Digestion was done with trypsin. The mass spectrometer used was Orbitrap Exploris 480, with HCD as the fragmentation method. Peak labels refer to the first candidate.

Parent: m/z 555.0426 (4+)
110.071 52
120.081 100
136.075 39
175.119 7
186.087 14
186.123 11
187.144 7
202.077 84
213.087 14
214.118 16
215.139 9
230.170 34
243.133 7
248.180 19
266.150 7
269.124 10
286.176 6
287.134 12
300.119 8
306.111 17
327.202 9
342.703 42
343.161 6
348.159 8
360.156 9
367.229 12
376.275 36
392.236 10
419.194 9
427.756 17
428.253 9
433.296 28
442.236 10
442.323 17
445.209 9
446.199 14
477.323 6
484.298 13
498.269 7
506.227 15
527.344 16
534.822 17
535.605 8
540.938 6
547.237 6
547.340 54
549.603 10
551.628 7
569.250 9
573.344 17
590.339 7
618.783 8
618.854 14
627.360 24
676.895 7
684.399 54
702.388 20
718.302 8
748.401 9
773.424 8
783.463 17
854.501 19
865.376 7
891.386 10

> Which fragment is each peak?
110.071 is Imm-H | 120.081 is Imm-F | 186.087 is internal GQ | 187.144 is internal TI-CO | 213.087 is internal PD | 215.139 is internal TI | 230.170 is tag ion | 269.124 is internal GQT-H2O | 286.176 is internal TIA | 287.134 is internal GQT | 300.119 is internal SPD | 306.111 is b3 | 342.703 is y4(2+) | 348.159 is internal SM[Oxidation]I | 360.156 is internal PDF | 376.275 is y1 | 392.236 is y5(2+) | 419.194 is b4 | 427.756 is y6(2+) | 433.296 is y2 | 445.209 is internal M[Oxidation]ISP | 484.298 is y7(2+) | 506.227 is b5 | 534.822 is y8(2+) | 547.340 is y3 | 590.339 is y9-NH3(2+) | 627.360 is y10(2+) | 676.895 is y11(2+) | 684.399 is y4 | 718.302 is b7 | 783.463 is y5 | 854.501 is y6 | 865.376 is b8

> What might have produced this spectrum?
ASM[Oxidation]ISPDFVGQTIAVHNGK[TMT6plex]
Est. probability: 0.99
Could also be: n/a

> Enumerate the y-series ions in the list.
y1, y2, y3, y4, y5, y6, y7, y8, y10 and y11.

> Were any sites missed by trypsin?
Count: 0.

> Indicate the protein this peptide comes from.
Small ribosomal subunit protein uS19 (rpsS, A0A0N0IVC5, Chryseobacterium indologenes), residues 37 to 55.